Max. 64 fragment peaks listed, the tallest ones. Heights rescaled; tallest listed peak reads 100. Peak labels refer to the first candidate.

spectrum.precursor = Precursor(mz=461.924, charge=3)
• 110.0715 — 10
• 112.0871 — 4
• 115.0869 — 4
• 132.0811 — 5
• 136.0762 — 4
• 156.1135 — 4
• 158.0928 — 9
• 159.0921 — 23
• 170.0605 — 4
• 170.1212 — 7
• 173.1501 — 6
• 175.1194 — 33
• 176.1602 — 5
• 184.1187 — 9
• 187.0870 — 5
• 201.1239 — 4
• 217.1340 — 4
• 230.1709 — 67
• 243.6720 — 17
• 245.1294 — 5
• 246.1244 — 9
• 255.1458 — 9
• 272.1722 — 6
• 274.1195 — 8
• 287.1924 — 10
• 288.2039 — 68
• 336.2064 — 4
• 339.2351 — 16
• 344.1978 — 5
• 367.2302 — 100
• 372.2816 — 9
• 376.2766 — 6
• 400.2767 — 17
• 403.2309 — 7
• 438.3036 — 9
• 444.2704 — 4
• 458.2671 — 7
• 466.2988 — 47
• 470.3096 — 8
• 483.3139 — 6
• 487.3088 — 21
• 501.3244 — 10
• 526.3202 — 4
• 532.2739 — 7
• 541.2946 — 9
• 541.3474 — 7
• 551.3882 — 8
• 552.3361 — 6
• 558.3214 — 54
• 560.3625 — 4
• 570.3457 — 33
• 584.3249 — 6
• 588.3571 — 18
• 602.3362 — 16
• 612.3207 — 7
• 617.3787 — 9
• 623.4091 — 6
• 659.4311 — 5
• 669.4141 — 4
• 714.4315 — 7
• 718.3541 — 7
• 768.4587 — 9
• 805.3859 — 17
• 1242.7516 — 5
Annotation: 175.1194 (y(1) +R), 288.2039 (y(2) +L), 403.2309 (y(3) +D), 532.2739 (y(4) +E), 718.3541 (y(5) +W), 805.3859 (y(6) +S), 367.2302 (b(1) +[TMT6plex]-H), 184.1187 (b(1)++), 466.2988 (b(2) +V), 158.0928 (y(1)-NH3), 339.2351 (a(1)), 438.3036 (a(2)), 551.3882 (a(3)), 201.1239 (int(IS)), 246.1244 (int(SW-CO)), 274.1195 (int(SW)), 110.0715 (Imm-H), 112.0871 (Imm-R-NH3), 159.0921 (Imm-W), 230.1709 (tag ion)
Assignment: [TMT6plex]-HVISWEDLR (0.99)
PTMs: a TMT 6/10/11-plex tag on the N-terminus
Chemical formula: C60[13C]4H99N16[15N]O17
Theoretical neutral mass: 1382.7509 Da
Protein match: TGF-beta receptor type-2 (TGFBR2, P37173)
Residues: 340-348
Protein's organism: Homo sapiens
Precursor neutral mass: 1382.750 Da

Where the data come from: The biological material was derived from Homo sapiens. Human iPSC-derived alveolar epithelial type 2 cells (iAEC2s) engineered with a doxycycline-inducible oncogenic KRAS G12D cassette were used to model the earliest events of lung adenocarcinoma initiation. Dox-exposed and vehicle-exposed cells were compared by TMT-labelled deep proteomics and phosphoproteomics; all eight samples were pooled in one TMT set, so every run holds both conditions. Recorded for this sample: strain: iPSC line with NKX2-1 GFP and SFTPC tdTomato reporters; material: iPSC-derived alveolar epithelial type 2 cells; genotype: doxycycline-inducible KRAS G12D in AAVS1; extract: whole proteome; tmt mix: doxycycline vs vehicle. The sample was digested using trypsin. Mass spectrometer: Q Exactive HF-X. Fragment m/z values are singly charged equivalents where a charge could be assigned, and as recorded otherwise.